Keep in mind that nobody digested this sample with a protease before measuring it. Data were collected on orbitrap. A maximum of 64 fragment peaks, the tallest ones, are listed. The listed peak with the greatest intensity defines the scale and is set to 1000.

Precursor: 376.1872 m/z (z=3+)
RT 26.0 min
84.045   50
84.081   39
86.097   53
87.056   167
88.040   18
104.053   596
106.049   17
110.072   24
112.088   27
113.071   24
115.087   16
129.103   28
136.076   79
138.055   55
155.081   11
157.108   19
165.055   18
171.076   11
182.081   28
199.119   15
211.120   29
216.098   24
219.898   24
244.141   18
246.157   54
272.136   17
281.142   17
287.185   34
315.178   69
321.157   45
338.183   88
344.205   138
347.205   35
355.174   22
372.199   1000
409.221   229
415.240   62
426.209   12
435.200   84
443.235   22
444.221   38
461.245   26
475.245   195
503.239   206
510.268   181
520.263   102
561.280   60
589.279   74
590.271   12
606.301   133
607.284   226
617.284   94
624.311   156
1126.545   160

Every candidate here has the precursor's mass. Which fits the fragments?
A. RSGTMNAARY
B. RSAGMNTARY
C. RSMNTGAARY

B, namely RSAGMNTARY. The matched b and y ions number 4 for A, 10 for B and 5 for C.

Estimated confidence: 0.99
Peak identities:
ion	m/z
Imm-N	87.056
Imm-M	104.053
Imm-R-NH3	112.088
Imm-Y	136.076
y1	182.081
int NT	216.098
b2	244.141
a3	287.185
b3	315.178
y2-NH3	321.157
y2	338.183
a4	344.205
b4-NH3	355.174
b4	372.199
y3	409.221
int NTAR	443.235
a5	475.245
b5	503.239
y4	510.268
y5-H2O	606.301
y5-NH3	607.284
b6	617.284
y5	624.311
precursor	1126.545